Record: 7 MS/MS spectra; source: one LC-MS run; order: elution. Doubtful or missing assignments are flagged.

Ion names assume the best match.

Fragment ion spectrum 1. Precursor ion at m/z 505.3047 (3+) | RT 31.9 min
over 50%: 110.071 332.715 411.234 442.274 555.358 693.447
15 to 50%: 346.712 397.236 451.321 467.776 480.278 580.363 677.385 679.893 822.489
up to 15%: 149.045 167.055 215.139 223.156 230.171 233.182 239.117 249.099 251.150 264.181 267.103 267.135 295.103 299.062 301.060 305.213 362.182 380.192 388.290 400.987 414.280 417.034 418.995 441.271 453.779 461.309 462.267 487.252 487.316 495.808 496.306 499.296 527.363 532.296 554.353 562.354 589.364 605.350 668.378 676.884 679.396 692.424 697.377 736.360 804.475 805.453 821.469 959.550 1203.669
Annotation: Imm-H = 110.07 | int. IH-CO = 223.16 | int. IH = 251.15 | intact tag = 305.21 | b(3) 2+ = 346.71 | int. IHE-H2O = 362.18 | int. IHE = 380.19 | b(4) 2+ = 411.23 | a(1) = 414.28 | b(1) = 442.27 | y(1) = 451.32 | b(5) 2+ = 467.78 | y(5) 2+ = 480.28 | precursor-H2O 3+ = 499.30 | a(2) = 527.36 | b(6) 2+ = 532.30 | b(2) = 555.36 | y(2)-H2O = 562.35 | y(2) = 580.36 | b(3) = 692.42 | y(3) = 693.45 | y(4)-H2O = 804.48 | y(4) = 822.49 | y(5) = 959.55
Best hit: [+304.2071]-HIHELEK[+304.2071] (0.99)
Explained intensity: 67%

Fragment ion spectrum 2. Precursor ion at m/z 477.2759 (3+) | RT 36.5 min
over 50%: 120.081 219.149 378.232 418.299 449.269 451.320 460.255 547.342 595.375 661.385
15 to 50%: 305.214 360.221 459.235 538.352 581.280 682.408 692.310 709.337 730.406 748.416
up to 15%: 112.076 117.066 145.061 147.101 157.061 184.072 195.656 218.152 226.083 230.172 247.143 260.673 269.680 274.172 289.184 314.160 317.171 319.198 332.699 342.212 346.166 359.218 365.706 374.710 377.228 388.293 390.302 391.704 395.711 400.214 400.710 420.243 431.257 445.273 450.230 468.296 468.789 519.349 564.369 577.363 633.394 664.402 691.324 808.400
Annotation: y(2)-H2O 2+ = 260.67 | y(2) 2+ = 269.68 | y(3)-H2O 2+ = 289.18 | intact tag = 305.21 | y(4)-H2O 2+ = 332.70 | a(1) = 390.30 | b(1) = 418.30 | y(1) = 451.32 | a(2) = 519.35 | y(2) = 538.35 | b(2) = 547.34 | y(3)-H2O = 577.36 | y(3) = 595.38 | a(3) = 633.39 | b(3) = 661.39 | y(4)-H2O = 664.40 | y(4) = 682.41 | b(4)-H2O = 730.41 | b(4) = 748.42
Best hit: [+304.2071]-LENSSGSK[+304.2071] (0.99)
Explained intensity: 36%

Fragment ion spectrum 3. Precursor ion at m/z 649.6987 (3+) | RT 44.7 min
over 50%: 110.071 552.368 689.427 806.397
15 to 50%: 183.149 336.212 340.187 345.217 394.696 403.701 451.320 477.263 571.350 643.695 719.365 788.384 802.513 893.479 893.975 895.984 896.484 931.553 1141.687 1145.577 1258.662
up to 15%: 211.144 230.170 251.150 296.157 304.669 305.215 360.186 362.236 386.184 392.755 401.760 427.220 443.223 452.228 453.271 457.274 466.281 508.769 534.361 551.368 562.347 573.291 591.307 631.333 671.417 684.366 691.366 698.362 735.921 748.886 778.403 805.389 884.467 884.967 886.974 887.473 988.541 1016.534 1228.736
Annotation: Imm-H = 110.07 | int. LH = 251.15 | intact tag = 305.22 | y(3)-H2O 2+ = 336.21 | y(3) 2+ = 345.22 | b(1) = 362.24 | y(4)-H2O 2+ = 392.76 | y(4) 2+ = 401.76 | y(1) = 451.32 | y(5)-H2O 2+ = 457.27 | y(5) 2+ = 466.28 | y(2)-H2O = 534.36 | y(2) = 552.37 | precursor-H2O 3+ = 643.70 | y(3)-H2O = 671.42 | y(3) = 689.43 | b(10) 2+ = 698.36 | b(11) 2+ = 748.89 | y(4) = 802.51 | y(5) = 931.55 | a(7) = 988.54 | b(7) = 1016.53 | b(8) = 1145.58 | b(9) = 1258.66
Best hit: [+304.2071]-GENQSPVELHTK[+304.2071] (0.99)
Explained intensity: 50%

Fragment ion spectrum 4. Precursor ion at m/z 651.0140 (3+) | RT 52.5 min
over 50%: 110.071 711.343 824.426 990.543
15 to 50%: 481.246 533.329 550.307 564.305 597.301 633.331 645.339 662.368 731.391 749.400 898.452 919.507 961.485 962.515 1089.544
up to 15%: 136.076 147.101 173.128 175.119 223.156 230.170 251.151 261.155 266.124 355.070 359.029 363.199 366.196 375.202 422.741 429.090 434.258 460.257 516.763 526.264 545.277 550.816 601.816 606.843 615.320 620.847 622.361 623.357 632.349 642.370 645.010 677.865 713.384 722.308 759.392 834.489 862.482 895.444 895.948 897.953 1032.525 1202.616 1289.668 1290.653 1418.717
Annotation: y(1) = 175.12 | b(1) = 434.26 | y(9) 2+ = 545.28 | b(8) 2+ = 601.82 | precursor-H2O 3+ = 645.01 | b(9) 2+ = 645.34 | b(3) = 662.37 | b(4)-H2O = 731.39 | b(4) = 749.40 | y(13) 2+ = 759.39 | b(5) = 862.48 | y(9) = 1089.54 | b(8) = 1202.62 | b(9) = 1289.67 | b(9) isotope = 1290.65 | b(10) = 1418.72
Best hit: [+304.2071]-EMPSLPRSSENMIR (0.60)

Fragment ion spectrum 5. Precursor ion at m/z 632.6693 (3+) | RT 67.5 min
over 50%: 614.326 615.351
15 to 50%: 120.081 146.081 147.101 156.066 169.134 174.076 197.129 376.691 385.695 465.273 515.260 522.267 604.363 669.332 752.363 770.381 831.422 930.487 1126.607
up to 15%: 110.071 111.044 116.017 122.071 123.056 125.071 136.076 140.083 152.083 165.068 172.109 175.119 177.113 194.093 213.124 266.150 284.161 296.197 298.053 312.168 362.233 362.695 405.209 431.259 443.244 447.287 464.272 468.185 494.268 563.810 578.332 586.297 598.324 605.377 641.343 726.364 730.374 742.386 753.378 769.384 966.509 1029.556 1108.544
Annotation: Imm-F = 120.08 | int. PV-CO = 169.13 | y(1) = 175.12 | int. PV = 197.13 | int. PVV = 296.20 | b(1) = 362.23 | y(3) = 405.21 | a(2) = 494.27 | b(2) = 522.27 | y(10) 2+ = 563.81 | y(5)-NH3 = 598.32 | y(11) 2+ = 614.33 | y(5) = 615.35 | a(3) = 641.34 | b(3) = 669.33 | y(6) = 730.37 | a(4) = 742.39 | b(4)-H2O = 752.36 | b(4)-H2O isotope = 753.38 | b(4) = 770.38 | y(7) = 831.42 | y(8) = 930.49 | b(6) = 966.51 | y(9) = 1029.56 | y(10) = 1126.61
Best hit: [+304.2071]-GC[+57.0215]FTPVVTDPITER (0.99)
Explained intensity: 61%

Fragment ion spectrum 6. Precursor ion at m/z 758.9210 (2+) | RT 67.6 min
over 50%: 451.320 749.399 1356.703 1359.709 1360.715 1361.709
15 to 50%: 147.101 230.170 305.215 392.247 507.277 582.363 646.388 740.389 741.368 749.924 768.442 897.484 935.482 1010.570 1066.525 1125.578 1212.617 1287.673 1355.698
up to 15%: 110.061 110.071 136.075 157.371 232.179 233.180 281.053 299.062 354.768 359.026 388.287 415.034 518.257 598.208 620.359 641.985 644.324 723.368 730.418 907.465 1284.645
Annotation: intact tag = 305.22 | b(1) = 392.25 | y(1) = 451.32 | b(2) = 507.28 | y(2) = 582.36 | b(3) = 620.36 | b(4) = 749.40 | precursor-H2O 2+ = 749.92 | y(3) = 768.44 | y(4) = 897.48 | b(5) = 935.48 | y(5) = 1010.57 | b(6) = 1066.53
Best hit: [+304.2071]-SDLEWMK[+304.2071] (0.99)
Explained intensity: 39%

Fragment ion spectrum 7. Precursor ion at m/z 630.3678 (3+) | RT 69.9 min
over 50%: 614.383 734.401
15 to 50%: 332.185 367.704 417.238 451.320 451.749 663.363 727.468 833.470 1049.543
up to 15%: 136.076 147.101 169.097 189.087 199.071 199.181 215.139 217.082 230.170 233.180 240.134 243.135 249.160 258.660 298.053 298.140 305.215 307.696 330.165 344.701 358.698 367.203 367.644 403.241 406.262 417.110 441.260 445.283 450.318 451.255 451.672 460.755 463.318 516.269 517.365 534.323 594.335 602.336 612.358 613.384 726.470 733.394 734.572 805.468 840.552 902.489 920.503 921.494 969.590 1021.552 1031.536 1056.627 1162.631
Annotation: Imm-Y = 136.08 | int. SE-CO = 189.09 | int. SE-H2O = 199.07 | int. EL-CO = 215.14 | int. SE = 217.08 | int. EL = 243.14 | intact tag = 305.22 | y(2) 2+ = 307.70 | int. SEL = 330.17 | b(1) = 406.26 | y(1) = 451.32 | b(2) = 534.32 | y(2) = 614.38 | b(3) = 663.36 | y(3) = 727.47 | b(4) = 734.40 | a(5) = 805.47 | b(5) = 833.47 | y(4) = 840.55 | b(6)-H2O = 902.49 | b(6) = 920.50 | b(6) isotope = 921.49 | y(5) = 969.59 | a(7) = 1021.55 | b(7)-H2O = 1031.54 | b(7) = 1049.54 | y(6) = 1056.63 | b(8) = 1162.63
Best hit: [+304.2071]-TQEAVSELIYK[+304.2071] (0.99)
Explained intensity: 65%

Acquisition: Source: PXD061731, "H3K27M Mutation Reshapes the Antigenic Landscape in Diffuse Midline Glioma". Sample source (organism): Homo sapiens. Recorded for this sample: strain: BT245; material: cells; genotype: H3K27M mutant (parental); health: diffuse midline glioma, H3K27-altered; treatment: untreated; medium: tumour stem medium; extract: HLA class I immunoprecipitation (W6/32). The protease here was trypsin. Precursors were fragmented using HCD; instrument: Orbitrap Exploris 480.